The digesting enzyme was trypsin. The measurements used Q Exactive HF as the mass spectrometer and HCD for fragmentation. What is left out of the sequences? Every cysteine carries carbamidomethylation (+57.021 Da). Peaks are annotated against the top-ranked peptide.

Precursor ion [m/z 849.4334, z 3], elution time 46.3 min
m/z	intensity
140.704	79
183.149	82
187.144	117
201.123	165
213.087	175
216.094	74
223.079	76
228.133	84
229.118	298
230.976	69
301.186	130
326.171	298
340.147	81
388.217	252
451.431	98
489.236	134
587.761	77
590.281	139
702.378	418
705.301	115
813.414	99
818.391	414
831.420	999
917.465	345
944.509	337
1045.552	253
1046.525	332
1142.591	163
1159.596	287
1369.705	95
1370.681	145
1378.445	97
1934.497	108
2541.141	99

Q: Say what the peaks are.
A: 301.186 y3 | 388.217 y4 | 702.378 y7 | 831.420 y8 | 944.509 y9 | 1045.552 y10 | 213.087 b2 | 326.171 b3 | 489.236 b4 | 590.281 b5 | 705.301 b6 | 818.391 b7 | 917.465 b8 | 1159.596 b10 | 813.414 y8-H2O | 1370.681 y13-NH3 | 1369.705 b12-H2O | 201.123 int(LS) | 228.133 int(LN) | 229.118 int(DL)

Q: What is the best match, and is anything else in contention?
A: DPIYTDLVEIDLNTIESNLSGPK
How sure: 0.99
Competing matches: none close

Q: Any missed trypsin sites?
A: Missed cleavages: none.

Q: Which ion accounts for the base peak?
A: The identity of the m/z 831.420 peak is y8: the last 8 residues (ESNLSGPK), charge 1+.